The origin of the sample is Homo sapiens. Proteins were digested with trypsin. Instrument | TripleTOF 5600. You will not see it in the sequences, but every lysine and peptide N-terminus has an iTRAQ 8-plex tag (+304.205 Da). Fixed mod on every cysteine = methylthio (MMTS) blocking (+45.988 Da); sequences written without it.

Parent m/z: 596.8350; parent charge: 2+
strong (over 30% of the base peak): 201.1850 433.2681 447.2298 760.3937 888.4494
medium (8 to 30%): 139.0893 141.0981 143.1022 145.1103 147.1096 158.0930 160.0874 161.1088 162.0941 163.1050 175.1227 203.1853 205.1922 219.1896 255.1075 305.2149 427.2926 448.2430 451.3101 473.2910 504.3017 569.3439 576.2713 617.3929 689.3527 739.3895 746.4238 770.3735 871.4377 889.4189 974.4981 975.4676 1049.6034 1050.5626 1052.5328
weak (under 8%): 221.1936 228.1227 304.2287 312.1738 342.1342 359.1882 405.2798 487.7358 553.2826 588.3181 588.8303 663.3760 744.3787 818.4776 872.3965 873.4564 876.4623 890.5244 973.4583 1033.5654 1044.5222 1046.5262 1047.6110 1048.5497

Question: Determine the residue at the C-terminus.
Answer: Arginine (R)

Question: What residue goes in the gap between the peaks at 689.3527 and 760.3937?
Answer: Peak-to-peak difference 71.0410; matches alanine (A), residue mass 71.0371.

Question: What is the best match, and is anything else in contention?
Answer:
1. QALEASNR, probability 95%

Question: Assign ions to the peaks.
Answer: 447.2298 y4; 576.2713 y5; 689.3527 y6; 760.3937 y7; 433.2681 b1; 504.3017 b2; 617.3929 b3; 746.4238 b4; 158.0930 y1-17; 405.2798 a1; 588.3181 prec-17^2

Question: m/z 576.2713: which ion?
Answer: m/z 576.2713 is identified as y5, representing the last 5 residues (EASNR), charge 1+.

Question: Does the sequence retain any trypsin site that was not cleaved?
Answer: There are none.